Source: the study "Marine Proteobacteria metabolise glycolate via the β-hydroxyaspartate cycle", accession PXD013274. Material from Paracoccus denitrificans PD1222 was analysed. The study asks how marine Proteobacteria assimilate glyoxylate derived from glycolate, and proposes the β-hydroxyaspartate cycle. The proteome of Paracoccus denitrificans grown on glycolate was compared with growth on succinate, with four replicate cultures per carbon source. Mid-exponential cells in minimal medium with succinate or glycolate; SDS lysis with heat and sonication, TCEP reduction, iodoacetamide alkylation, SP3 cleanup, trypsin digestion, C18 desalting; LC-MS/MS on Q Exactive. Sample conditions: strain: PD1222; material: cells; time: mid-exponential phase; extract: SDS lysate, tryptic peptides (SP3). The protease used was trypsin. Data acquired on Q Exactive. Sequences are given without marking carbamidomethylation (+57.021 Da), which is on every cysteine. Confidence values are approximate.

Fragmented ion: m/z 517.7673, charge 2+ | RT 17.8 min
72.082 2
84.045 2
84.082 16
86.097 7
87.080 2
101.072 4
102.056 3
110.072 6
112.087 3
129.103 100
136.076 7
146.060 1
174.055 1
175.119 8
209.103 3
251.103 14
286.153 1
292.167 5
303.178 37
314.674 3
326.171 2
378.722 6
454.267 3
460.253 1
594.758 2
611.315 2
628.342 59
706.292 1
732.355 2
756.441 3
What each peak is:
m/z 175.119: y_1 +R
m/z 303.178: y_2 +Q
m/z 628.342: y_5 +PLD
m/z 314.674: y_5^2
m/z 756.441: y_6 +K
m/z 378.722: y_6^2
m/z 460.253: y_7^2 +Y
m/z 732.355: b_6
m/z 286.153: y_2-NH3
m/z 611.315: y_5-NH3
m/z 251.103: a_2
m/z 292.167: int(YK)
m/z 326.171: int(PLD)
m/z 454.267: int(KPLD)
m/z 84.045: Imm-Q-NH3
m/z 84.082: Imm-K-NH3
m/z 86.097: Imm-L/I
m/z 101.072: Imm-Q
m/z 112.087: Imm-R-NH3
m/z 136.076: Imm-Y
Best hit: DYKPLDQR - 0.99
Molecular formula: C45H71N13O15 | Mass error: +0.8 ppm | Intensity explained: 60% | Bond coverage: 5 of 7 | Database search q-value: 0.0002 | From protein: Citrate synthase (Pden_3716, A1B8D9) | Protein positions: 423-430